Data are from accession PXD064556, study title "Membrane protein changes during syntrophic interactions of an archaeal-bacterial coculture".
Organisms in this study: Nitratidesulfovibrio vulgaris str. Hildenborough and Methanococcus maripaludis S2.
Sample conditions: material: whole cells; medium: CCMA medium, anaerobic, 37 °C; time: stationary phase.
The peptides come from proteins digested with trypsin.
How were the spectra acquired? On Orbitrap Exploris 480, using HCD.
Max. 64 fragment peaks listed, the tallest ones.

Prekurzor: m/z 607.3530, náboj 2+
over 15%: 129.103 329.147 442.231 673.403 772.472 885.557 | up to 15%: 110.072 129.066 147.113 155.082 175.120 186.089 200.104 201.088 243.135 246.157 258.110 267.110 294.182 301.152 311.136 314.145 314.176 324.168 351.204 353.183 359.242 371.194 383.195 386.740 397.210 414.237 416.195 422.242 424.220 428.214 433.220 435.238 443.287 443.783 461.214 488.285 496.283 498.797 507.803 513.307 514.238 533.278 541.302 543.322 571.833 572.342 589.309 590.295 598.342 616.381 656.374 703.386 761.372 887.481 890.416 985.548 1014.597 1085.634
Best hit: AGAELVGKEIAR
Estimated confidence: near certain
Modified residues: none; Molecular formula: C52H92N16O17; Calculated monoisotopic mass: 1212.6826 Da; Protein match: Large ribosomal subunit protein uL18 (rplR, Q72CG4); Protein positions: 71-82; Protein's organism: Nitratidesulfovibrio vulgaris; Observed mass: 1212.691 Da; Residues the ladder does not order: none
Explained peaks: y_6 (673.403); y_7 (772.472); y_8 (885.557); b_4 (329.147); b_5 (442.231); a_5 (414.237); b_3 (200.104); y_11²⁺ (571.833); y_10²⁺ (543.322); y_9²⁺ (507.803); y_4 (488.285); y_5 (616.381); y_1 (175.120); y_9 (1014.597); b_2 (129.066); precursor-H2O²⁺ (598.342); int. AE (201.088); a_4 (301.152); int. GAE (258.110); b_6 (541.302); int. GAEL (371.194); y_9-H2O²⁺ (498.797); y_3 (359.242); a_6 (513.307); y_7²⁺ (386.740); b_4-H2O (311.136); y_6-NH3 (656.374); y_2 (246.157); b_5-H2O (424.220); y_10 (1085.634); int. EL (243.135)